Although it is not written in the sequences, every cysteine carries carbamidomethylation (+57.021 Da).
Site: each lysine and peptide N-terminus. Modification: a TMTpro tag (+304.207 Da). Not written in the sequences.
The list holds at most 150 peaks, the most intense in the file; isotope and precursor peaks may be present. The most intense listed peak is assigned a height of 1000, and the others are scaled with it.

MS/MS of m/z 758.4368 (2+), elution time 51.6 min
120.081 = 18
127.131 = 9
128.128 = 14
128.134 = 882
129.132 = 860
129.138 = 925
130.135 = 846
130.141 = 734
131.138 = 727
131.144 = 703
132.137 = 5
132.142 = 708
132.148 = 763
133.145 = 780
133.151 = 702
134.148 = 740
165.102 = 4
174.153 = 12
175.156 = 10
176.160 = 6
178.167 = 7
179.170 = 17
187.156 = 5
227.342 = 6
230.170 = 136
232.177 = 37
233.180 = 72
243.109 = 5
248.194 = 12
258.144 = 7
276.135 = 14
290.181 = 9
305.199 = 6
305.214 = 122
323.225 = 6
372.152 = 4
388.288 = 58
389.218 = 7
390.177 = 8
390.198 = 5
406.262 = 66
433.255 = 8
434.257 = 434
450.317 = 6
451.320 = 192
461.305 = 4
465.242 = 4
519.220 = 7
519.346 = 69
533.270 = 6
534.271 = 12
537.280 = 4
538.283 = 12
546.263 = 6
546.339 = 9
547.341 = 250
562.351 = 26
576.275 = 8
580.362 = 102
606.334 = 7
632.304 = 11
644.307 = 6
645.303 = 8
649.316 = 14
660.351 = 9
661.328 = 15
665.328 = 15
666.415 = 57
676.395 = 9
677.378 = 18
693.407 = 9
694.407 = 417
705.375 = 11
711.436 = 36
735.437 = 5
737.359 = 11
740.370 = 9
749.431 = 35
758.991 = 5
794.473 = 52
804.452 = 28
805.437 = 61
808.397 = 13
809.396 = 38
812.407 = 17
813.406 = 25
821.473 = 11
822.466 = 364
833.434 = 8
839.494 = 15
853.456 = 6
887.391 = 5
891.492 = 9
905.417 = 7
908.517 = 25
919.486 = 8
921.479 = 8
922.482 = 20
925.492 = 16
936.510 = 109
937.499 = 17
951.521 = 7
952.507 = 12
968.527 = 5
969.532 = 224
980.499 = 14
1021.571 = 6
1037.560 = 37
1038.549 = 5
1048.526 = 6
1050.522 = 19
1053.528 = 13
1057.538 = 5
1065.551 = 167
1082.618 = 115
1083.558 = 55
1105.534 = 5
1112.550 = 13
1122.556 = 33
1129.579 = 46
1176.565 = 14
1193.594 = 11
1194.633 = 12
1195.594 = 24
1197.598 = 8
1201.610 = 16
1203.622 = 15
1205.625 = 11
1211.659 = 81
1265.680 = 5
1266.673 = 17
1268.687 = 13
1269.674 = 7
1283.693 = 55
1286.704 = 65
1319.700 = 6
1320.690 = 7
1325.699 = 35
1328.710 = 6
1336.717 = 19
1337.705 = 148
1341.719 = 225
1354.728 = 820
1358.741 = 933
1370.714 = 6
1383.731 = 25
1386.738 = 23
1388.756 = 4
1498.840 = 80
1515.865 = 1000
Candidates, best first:
#1 EIFQNEK [0.99]
Elemental formula: C56[13C]14H112N12[15N]4O20 | Mass error: +0.0 ppm | Share of listed intensity explained: 78% | Observed mass: 1514.859 Da
Fragment assignments:
120.081  imm(F)
127.131  reporter ion
128.128  reporter ion
128.134  reporter ion
129.132  reporter ion
129.138  reporter ion
130.135  reporter ion
130.141  reporter ion
131.138  reporter ion
131.144  reporter ion
132.137  reporter ion
132.142  reporter ion
132.148  reporter ion
133.145  reporter ion
133.151  reporter ion
134.148  reporter ion
305.214  intact tag
372.152  internal QNE
389.218  internal IFQ
390.177  internal FQN
406.262  a1
434.257  b1
451.320  y1
519.220  internal FQNE
519.346  a2
547.341  b2
562.351  y2-H2O
580.362  y2
666.415  a3
676.395  b3-H2O
677.378  y3-NH3
694.407  b3
749.431  parent-H2O^2+
794.473  a4
804.452  b4-H2O
805.437  b4-NH3
822.466  b4
908.517  a5
919.486  b5-NH3
936.510  b5
951.521  y5-H2O
952.507  y5-NH3
969.532  y5
1037.560  a6
1048.526  b6-NH3
1065.551  b6
1082.618  y6
1515.865  parent

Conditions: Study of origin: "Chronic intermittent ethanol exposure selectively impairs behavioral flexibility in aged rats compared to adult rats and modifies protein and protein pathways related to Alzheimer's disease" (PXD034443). The sample under study is from Rattus norvegicus. Experimental condition: material: hippocampus; time: aged (70 weeks old at start); tmt mix: ethanol gavage and water gavage rats; fraction: 2. Protease: trypsin. The data come from Q Exactive HF.